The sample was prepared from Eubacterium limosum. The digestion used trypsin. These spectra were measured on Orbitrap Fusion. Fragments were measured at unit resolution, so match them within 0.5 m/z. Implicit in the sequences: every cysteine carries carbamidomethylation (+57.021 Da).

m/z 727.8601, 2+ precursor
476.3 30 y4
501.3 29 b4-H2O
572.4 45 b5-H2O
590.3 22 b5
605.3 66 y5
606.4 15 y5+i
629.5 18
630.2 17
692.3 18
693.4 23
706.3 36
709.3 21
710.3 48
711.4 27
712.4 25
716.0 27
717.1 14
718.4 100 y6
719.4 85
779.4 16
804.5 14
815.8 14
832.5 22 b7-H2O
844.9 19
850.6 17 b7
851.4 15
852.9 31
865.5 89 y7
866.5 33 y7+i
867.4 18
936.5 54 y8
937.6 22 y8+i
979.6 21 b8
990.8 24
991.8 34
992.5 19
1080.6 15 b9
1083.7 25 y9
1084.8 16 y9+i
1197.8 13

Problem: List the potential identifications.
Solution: EELFAFIETAER (confidence 0.99)

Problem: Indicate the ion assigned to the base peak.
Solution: The peak at m/z 718.4 is assigned to y6, which represents the last 6 residues (IETAER), charge 1+.

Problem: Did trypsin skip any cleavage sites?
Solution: No, none.